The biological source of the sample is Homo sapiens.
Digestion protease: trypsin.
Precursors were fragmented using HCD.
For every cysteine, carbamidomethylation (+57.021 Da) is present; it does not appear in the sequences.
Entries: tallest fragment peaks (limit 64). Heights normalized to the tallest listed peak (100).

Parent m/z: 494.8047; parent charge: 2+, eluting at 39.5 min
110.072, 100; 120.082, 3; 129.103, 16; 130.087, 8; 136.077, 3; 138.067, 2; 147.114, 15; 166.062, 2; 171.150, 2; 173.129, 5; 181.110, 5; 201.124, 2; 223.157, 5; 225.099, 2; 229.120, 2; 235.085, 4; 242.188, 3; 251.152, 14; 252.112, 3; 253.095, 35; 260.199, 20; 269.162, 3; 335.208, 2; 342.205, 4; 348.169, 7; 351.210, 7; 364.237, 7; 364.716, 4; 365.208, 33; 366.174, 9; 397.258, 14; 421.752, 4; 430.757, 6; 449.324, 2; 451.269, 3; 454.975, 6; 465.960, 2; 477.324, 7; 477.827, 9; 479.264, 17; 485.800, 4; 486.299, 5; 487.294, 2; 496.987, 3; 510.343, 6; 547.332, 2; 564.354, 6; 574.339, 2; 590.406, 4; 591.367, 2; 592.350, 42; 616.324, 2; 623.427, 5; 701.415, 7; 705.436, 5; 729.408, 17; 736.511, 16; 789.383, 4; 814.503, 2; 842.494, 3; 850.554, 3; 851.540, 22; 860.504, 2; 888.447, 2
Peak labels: y1 +K 147.114 | y2 +L 260.199 | y3 +H 397.258 | y4 +L 510.343 | y5 +L 623.427 | y6 +L 736.511 | y7 +N[Deamidated] 851.540 | b2 +HN[Deamidated] 253.095 | b4 +LL 479.264 | b5 +L 592.350 | b6 +H 729.408 | b6²⁺ 365.208 | b7 +L 842.494 | b7²⁺ 421.752 | y1-H2O 129.103 | y1-NH3 130.087 | y2-H2O 242.188 | b2-H2O 235.085 | b3-H2O 348.169 | b5-H2O 574.339 | a2 225.099 | a4 451.269 | a5 564.354 | a6 701.415 | a7 814.503 | prec-H2O²⁺ 485.800 | int(N[Deamidated]L-CO) 201.124 | int(LH-CO) 223.157 | int(N[Deamidated]L) 229.120 | int(LH) 251.152 | int(N[Deamidated]LL) 342.205 | int(LLH) 364.237 | int(LLLH) 477.324 | immonium H 110.072 | prec-H2O²⁺ M+1 486.299
Plausible peptides:
  HN[Deamidated]LLLHLK [0.99]
Modified residues: deamidation on N2
Molecular formula: C46H77N13O11
Monoisotopic mass: 987.5866 Da
Explained intensity: 81%
Bond coverage: 7 of 7
Source protein: Endoribonuclease LACTB2 (LACTB2, Q53H82)
Protein positions: 259-266